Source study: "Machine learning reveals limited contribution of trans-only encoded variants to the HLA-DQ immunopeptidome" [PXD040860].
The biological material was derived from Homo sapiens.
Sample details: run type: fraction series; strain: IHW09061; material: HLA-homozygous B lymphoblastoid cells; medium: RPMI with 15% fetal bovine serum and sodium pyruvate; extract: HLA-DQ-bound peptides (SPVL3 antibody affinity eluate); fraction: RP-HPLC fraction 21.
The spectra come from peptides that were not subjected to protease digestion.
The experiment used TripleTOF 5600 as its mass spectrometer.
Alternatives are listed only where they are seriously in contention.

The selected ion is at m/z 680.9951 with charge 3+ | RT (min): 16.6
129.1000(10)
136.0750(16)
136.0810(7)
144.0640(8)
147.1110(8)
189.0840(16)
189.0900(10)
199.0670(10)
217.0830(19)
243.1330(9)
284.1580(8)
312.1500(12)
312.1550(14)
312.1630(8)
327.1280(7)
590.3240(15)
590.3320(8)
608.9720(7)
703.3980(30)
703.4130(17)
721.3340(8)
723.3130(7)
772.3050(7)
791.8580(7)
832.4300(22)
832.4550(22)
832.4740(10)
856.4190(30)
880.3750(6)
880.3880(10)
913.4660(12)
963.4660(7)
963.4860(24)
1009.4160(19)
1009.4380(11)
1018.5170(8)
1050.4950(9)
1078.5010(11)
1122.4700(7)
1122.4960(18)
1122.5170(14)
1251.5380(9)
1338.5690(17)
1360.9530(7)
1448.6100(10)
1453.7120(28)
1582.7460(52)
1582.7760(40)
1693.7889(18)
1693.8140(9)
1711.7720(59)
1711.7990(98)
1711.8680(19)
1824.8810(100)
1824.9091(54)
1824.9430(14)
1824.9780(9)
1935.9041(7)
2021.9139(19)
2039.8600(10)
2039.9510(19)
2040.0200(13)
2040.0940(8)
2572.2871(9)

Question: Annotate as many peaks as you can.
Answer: y1 (147.11), y5 (590.32), y6 (703.40), y7 (832.43), y8 (963.49), y12 (1453.71), y13 (1582.75), y14 (1711.80), y14^2+ (856.42), y15 (1824.88), y15^3+ (608.97), y16^2+ (963.47), b2 (217.08), b9 (1078.50), b11 (1338.57), y1-H2O (129.10), y14-H2O (1693.79), b2-H2O (199.07), b3-H2O (312.16), a2 (189.08), a9 (1050.50), int LE (243.13), imm Y (136.08)

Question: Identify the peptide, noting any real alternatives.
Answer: DTLEENRGYMEIEQSVK, very strong